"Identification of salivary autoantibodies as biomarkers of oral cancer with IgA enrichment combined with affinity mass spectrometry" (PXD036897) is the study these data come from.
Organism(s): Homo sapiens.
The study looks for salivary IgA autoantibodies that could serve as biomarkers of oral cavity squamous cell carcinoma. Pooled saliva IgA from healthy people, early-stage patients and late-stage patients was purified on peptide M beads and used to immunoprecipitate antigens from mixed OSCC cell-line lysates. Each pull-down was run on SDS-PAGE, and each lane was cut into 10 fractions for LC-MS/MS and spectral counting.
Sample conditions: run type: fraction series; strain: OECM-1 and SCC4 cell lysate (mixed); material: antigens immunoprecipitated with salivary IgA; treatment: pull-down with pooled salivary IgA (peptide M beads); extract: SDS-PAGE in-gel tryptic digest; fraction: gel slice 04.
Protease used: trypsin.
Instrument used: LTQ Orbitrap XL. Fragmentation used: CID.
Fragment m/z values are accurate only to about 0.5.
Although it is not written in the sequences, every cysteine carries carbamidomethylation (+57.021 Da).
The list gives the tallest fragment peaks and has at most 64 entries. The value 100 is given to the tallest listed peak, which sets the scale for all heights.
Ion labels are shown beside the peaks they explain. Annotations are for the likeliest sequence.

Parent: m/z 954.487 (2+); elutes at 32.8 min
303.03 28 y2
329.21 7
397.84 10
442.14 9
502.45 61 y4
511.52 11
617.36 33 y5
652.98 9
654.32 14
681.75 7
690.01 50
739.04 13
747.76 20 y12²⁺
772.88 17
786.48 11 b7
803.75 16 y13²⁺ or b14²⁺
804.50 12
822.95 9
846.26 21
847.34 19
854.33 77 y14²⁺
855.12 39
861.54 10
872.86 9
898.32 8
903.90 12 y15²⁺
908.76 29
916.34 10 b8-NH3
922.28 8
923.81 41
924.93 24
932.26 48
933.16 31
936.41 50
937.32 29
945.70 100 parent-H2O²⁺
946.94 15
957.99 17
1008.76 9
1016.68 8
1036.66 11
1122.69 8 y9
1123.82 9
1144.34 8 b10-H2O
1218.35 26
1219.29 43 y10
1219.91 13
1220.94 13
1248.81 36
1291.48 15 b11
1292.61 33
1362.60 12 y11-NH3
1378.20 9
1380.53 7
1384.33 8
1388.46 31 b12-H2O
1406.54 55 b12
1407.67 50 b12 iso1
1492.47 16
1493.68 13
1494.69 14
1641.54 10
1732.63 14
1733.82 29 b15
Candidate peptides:
1) TVTINCPFKTEN[+0.9840]AQKR 98%
PTMs: deamidation on N12
Elemental formula: C81H134N24O27S
Intensity explained: 43%
Protein: Polymeric immunoglobulin receptor (PIGR, P01833)
Measured neutral mass: 1906.959 Da